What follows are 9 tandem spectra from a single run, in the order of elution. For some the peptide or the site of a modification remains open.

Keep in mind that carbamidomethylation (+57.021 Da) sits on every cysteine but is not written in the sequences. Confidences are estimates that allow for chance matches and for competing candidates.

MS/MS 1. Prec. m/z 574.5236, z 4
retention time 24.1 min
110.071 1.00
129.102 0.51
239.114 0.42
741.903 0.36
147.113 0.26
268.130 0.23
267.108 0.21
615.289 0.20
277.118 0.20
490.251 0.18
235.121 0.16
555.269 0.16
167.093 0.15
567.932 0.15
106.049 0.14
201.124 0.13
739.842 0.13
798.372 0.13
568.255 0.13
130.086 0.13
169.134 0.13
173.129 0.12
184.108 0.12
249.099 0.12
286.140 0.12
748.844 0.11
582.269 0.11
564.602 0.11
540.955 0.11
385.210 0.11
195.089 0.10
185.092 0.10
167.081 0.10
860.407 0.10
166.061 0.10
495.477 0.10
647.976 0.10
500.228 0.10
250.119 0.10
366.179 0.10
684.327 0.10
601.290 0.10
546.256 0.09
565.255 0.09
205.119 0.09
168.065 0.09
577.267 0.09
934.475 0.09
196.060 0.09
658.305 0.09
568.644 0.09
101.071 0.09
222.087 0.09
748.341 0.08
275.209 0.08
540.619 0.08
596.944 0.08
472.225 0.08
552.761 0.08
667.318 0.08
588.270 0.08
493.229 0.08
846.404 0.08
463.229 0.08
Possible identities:
1) NPVEHPHGGGNHQHIGHPSTVS	probable
Chemical formula: C97H143N35O31
What each peak is:
y1	106.049
y2	205.119
y5	490.251
y7	684.327
y9	934.475
b5	577.267
b14+++	500.228
a2	184.108
internal-PST-H2O	268.130
internal-PST	286.140
internal-VEH	366.179
internal-PSTV	385.210
internal-PVEH	463.229
imm. Q	101.071
imm. H	110.071

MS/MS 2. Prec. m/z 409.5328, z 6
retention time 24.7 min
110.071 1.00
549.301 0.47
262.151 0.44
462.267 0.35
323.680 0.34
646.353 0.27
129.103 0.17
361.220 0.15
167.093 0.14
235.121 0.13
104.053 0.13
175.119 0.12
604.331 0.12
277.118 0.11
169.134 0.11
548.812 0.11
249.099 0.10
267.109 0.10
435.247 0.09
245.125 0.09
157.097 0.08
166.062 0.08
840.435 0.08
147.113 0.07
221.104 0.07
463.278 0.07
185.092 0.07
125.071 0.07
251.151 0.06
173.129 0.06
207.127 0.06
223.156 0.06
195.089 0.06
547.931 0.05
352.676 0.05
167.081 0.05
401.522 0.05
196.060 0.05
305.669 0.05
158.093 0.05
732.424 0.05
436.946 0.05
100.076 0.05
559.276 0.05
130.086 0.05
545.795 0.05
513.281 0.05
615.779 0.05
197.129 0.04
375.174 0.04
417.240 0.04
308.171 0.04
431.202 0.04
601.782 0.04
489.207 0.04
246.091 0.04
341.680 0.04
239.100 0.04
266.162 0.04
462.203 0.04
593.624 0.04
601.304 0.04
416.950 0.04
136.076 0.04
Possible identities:
1) N[+0.9840]PVEHPHGGGNHQHIGHPSTVSR	favoured
2) NPVEHPHGGGN[+0.9840]HQHIGHPSTVSR	outside chance
The site of the modification is ambiguous.
What each peak is (first sequence):
y1	175.119
y2	262.151
y3	361.220
y4	462.267
y5	549.301
y6	646.353
y6++	323.680
y8	840.435
y10++	545.795
y1-NH3	158.093
y2-NH3	245.125
y11-NH3++	601.304
b2-NH3	196.060
a2	185.092
internal-HG-CO	167.093
internal-PV-CO	169.134
internal-HG	195.089
internal-PV	197.129
internal-HI-CO	223.156
internal-HP	235.121
internal-EH-H2O	249.099
internal-HI	251.151
internal-EH	267.109
internal-HIG	308.171
imm. H	110.071

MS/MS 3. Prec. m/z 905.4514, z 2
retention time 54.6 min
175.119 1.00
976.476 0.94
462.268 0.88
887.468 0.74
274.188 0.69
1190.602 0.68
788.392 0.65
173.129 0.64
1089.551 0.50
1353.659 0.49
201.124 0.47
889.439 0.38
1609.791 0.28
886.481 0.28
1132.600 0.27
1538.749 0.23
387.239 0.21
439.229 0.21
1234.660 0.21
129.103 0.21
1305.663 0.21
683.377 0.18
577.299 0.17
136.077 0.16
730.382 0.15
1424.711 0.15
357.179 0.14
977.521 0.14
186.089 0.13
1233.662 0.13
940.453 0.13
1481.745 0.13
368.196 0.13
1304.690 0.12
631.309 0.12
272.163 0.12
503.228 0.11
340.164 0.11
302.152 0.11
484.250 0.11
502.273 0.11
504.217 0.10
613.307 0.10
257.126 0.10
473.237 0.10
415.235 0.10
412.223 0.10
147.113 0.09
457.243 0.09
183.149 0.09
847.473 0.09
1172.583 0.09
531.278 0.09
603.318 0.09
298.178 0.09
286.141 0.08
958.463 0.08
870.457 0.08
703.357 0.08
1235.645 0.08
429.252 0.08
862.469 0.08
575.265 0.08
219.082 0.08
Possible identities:
1) TVAGGAYTLSTPNN[+0.9840]STVR	secure
Chemical formula: C76H124N22O29
What each peak is:
y1	175.119
y2	274.188
y4	462.268
y5	577.299
y7	788.392
y8	889.439
y9	976.476
y10	1089.551
y11	1190.602
y12	1353.659
y13	1424.711
y14	1481.745
y15	1538.749
y16	1609.791
b2	201.124
b3	272.163
b6	457.243
y9-H2O	958.463
y11-H2O	1172.583
b5-H2O	368.196
b6-H2O	439.229
a2	173.129
internal-AGG	186.089
internal-AGGA	257.126
internal-STP	286.141
imm. Y	136.077

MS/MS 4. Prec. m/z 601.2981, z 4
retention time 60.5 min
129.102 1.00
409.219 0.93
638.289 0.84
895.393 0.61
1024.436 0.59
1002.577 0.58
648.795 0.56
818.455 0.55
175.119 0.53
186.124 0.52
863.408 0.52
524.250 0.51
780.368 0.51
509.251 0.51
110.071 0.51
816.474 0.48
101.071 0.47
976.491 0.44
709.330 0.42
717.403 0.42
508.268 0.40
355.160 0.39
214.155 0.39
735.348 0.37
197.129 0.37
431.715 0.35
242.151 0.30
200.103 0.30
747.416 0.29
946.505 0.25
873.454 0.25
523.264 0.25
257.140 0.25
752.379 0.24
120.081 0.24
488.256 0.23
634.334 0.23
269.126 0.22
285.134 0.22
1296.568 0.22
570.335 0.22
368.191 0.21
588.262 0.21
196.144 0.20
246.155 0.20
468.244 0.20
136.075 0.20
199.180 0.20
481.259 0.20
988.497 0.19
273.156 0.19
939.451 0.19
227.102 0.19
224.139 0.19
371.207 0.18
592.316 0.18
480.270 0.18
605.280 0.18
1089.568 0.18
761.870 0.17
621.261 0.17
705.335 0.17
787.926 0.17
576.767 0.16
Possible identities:
1) QLFHPEQLISGKEDAANN[+0.9840]YAR	favoured
2) QLFHPEQLISGKEDAAN[+0.9840]NYAR	outside chance
The site of the modification is ambiguous.
What each peak is (first sequence):
y1	175.119
y2	246.155
y3	409.219
y4	524.250
y5	638.289
y6	709.330
y6++	355.160
y7	780.368
y8	895.393
y9	1024.436
y10++	576.767
y11++	605.280
y12	1296.568
y12++	648.795
y13++	705.335
y14++	761.870
b2	242.151
b6	752.379
y5-NH3	621.261
b2-H2O	224.139
b3-H2O	371.207
b4-H2O	508.268
b4-NH3	509.251
b6-NH3	735.348
b7-NH3	863.408
b7-H2O++	431.715
b8-NH3	976.491
b8-H2O++	488.256
b9-NH3	1089.568
b18-H2O++	988.497
a1	101.071
a2	214.155
internal-GK	186.124
internal-PE	227.102
internal-FH-CO	257.140
internal-SGK	273.156
internal-FH	285.134
internal-PEQL	468.244
imm. H	110.071
imm. F	120.081
imm. Y	136.075

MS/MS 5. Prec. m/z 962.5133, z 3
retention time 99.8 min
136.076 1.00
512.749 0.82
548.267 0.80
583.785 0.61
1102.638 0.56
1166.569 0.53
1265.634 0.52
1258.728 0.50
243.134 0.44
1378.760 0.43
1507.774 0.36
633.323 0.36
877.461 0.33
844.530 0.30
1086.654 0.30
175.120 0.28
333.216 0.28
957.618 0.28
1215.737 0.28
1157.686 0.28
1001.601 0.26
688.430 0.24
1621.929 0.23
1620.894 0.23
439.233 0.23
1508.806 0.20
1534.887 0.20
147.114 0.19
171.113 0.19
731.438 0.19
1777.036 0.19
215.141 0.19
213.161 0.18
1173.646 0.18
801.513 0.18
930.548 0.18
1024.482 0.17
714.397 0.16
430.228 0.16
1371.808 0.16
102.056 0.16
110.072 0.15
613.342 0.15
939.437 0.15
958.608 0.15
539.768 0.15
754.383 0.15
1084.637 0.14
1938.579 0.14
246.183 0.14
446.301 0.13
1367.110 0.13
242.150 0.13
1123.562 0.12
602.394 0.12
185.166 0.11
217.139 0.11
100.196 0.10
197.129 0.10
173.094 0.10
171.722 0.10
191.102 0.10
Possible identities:
1) RIGASGAVYM[+15.9949]AAVLEYLTAELLELSVK isolated at M+2	probable
Chemical formula: C130H215N31O40S
What each peak is:
y1	147.114
y2	246.183
y3	333.216
y4	446.301
y6	688.430
y7	801.513
y8	930.548
y9	1001.601
y10	1102.638
y11	1215.737
y14	1620.894
b7	613.342
y4-NH3++	215.141
y10-H2O	1084.637
internal-IGA	242.150
imm. E	102.056
imm. Y	136.076

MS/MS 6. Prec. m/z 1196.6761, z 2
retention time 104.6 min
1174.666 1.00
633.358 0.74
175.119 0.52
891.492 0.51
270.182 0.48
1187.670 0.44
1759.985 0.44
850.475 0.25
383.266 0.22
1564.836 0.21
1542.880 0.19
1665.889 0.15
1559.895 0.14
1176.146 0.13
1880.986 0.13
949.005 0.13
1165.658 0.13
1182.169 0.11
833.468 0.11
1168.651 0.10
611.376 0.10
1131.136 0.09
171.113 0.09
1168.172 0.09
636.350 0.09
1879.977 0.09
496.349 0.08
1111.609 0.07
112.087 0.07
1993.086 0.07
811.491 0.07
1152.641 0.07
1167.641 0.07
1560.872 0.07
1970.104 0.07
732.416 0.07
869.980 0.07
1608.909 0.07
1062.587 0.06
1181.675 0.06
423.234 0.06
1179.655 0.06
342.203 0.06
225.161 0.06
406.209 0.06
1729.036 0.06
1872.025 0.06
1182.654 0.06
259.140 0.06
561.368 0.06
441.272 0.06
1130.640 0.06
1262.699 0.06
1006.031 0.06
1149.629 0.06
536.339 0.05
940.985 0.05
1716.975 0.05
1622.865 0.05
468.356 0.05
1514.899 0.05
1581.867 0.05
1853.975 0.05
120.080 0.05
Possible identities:
1) GLVLLDVTPLSLGIETLGGVFTR plus a sodium ion in place of a proton (+21.982 Da), site not determined	probable
What each peak is:
y1	175.119
y3	423.234
y6	636.350
y8	850.475
y11	1149.629
y12	1262.699
y15	1559.895
y17	1759.985
y18++	949.005
y21++	1111.609
y22++	1168.172
b2	171.113
b3	270.182
b4	383.266
b5	496.349
b6	633.358
b7	732.416
b8	833.468
b11	1130.640
b15	1542.880
b20	1970.104
y2-NH3	259.140
y3-NH3	406.209
y18-NH3	1879.977
y19-NH3	1993.086
a5	468.356
precursor-H2O++	1187.670
imm. R-NH3	112.087
imm. F	120.080
y18-NH3 13C	1880.986

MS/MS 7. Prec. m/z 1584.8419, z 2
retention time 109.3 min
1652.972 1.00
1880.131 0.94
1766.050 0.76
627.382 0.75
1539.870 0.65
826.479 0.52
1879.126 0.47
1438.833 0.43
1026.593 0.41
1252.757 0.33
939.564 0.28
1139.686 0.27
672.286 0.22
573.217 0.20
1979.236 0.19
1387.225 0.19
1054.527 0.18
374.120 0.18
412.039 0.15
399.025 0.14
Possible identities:
1) AQDEEVGDGTTSVIILTGEILSLAQPLLER isolated at M+1	probable
Chemical formula: C137H231N35O50
What each peak is:
y5	627.382
y7	826.479
y8	939.564
y9	1026.593
y10	1139.686
y11	1252.757
y13	1438.833
y14	1539.870
y15	1652.972
y16	1766.050
y17	1879.126
b5	573.217
b6	672.286
internal-DEE	374.120
y17 13C	1880.131

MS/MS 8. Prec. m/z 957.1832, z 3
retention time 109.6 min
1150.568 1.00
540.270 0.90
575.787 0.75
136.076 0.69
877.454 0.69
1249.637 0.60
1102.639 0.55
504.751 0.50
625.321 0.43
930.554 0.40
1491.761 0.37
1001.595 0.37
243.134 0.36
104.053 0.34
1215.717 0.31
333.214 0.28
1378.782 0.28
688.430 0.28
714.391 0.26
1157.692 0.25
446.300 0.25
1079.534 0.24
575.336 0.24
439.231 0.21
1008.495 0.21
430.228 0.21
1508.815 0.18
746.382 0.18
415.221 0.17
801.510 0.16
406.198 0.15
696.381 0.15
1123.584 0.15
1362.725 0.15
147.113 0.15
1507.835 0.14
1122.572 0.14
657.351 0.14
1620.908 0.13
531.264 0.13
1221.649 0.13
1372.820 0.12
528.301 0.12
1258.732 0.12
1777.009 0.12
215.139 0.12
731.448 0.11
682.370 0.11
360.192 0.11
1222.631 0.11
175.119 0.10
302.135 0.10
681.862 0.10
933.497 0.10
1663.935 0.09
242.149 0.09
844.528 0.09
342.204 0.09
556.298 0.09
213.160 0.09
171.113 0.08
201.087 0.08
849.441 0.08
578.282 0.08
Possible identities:
1) RIGASGAVYMAAVLEYLTAELLELSVK isolated at M+2	probable
Chemical formula: C130H215N31O39S
What each peak is:
y1	147.113
y3	333.214
y4	446.300
y5	575.336
y6	688.430
y7	801.510
y8	930.554
y9	1001.595
y10	1102.639
y11	1215.717
y12	1378.782
y13	1507.835
y14	1620.908
y4-NH3++	215.139
internal-IGA	242.149
internal-TAE	302.135
internal-VLE	342.204
internal-LEY	406.198
internal-LTAE	415.221
imm. M	104.053
imm. Y	136.076

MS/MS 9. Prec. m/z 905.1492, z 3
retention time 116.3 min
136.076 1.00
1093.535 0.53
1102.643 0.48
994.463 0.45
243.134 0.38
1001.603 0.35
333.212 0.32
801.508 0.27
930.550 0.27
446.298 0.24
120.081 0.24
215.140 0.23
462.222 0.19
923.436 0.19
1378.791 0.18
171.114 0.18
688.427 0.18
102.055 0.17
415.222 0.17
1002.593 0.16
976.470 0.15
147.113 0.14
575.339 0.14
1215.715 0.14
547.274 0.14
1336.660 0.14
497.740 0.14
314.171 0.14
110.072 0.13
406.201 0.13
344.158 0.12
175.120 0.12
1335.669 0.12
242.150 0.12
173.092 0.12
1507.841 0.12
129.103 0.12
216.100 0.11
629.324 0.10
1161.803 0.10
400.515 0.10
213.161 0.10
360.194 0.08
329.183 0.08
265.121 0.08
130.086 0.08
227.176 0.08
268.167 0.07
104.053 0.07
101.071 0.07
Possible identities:
1) IGASGAVYMAAVLEYLTAELLELSVK isolated at M+2	probable
Chemical formula: C124H203N27O38S
What each peak is:
y1	147.113
y3	333.212
y4	446.298
y5	575.339
y6	688.427
y7	801.508
y8	930.550
y9	1001.603
y10	1102.643
y11	1215.715
y12	1378.791
y13	1507.841
b2	171.114
b3	242.150
b4	329.183
y1-H2O	129.103
y1-NH3	130.086
y4-NH3++	215.140
internal-TA	173.092
internal-VL	213.161
internal-GAS	216.100
internal-LL	227.176
internal-LE	243.134
internal-AEL	314.171
internal-LEY	406.201
internal-LTAE	415.222
imm. E	102.055
imm. M	104.053
imm. Y	136.076

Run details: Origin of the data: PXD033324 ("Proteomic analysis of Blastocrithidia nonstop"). Proteomic analysis of the trypanosomatid Blastocrithidia nonstop (strain p57), which uses an unusual genetic code, was carried out to confirm that in-frame stop codons are translated. there are no comparison groups. The sample: organism: Blastocrithidia nonstop; strain: p57; material: cells; extract: tryptic peptides (FASP). Protein digestion was performed with trypsin. Instrument: LTQ Orbitrap Elite; fragmentation: HCD.